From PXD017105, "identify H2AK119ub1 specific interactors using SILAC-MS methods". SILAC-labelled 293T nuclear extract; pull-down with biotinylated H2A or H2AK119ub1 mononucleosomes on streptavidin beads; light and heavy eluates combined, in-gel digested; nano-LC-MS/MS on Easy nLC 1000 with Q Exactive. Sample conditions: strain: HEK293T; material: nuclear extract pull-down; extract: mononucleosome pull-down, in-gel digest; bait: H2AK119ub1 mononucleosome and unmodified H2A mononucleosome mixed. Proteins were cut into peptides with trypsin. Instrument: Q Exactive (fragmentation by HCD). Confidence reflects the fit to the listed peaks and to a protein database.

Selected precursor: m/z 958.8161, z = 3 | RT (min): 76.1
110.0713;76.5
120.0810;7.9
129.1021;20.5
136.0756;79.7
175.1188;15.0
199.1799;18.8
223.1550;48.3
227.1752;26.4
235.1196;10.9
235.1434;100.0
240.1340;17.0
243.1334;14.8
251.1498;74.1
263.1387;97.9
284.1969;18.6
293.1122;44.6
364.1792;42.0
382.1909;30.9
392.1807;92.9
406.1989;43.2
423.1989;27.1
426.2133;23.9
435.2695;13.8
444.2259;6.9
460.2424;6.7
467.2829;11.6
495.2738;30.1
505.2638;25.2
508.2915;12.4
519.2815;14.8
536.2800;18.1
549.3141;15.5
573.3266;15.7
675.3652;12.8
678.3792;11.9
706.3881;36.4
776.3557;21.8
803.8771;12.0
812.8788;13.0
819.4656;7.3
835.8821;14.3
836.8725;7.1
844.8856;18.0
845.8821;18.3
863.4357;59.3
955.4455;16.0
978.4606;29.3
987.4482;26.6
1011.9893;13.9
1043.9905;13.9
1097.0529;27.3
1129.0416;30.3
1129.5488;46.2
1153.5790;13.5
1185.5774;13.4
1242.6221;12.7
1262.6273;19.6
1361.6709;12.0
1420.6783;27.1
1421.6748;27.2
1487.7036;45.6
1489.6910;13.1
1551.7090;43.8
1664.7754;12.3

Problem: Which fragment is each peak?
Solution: 175.12 [y1 +R] | 435.27 [y3 +LF] | 549.31 [y4 +N] | 863.44 [y7 +NAE] | 978.46 [y8 +N(deam)] | 1551.71 [y13] | 776.36 [y13^2+] | 844.89 [y14^2+ +H] | 987.45 [y17^2+ +GEV] | 1043.99 [y18^2+ +L] | 1129.04 [y20^2+ +GL] | 1185.58 [y21^2+ +L] | 263.14 [b2 +VY] | 392.18 [b3 +E] | 505.26 [b4 +L] | 675.37 [b6 +LG] | 1487.70 [y13-64] | 835.88 [y14-18^2+] | 955.45 [y17-64^2+] | 1011.99 [y18-64^2+] | 1097.05 [y20-64^2+] | 235.14 [a2] | 199.18 [int(LL-28)] | 227.18 [int(LL)] | 235.12 [int(HP)] | 243.13 [int(EL)] | 284.20 [int(LLG)] | 293.11 [int(YE)] | 406.20 [int(YEL)] | 423.20 [int(GEVH)] | 519.28 [int(YELL)] | 110.07 [immonium H] | 120.08 [immonium F] | 136.08 [immonium Y] | 1129.55 [y20^2+ 13C]

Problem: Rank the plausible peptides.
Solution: VYELLGLLGEVHPSEM(ox)IN(deam)NAENLFR
P(correct): 98%
Lower-ranked matches: none found

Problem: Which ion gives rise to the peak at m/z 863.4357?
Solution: The peak at m/z 863.4357 is the ion y7, which here means the last 7 residues (NAENLFR), charge 1+.

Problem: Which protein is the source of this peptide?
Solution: DNA-dependent protein kinase catalytic subunit (PRKDC, P78527), residues 174 to 198.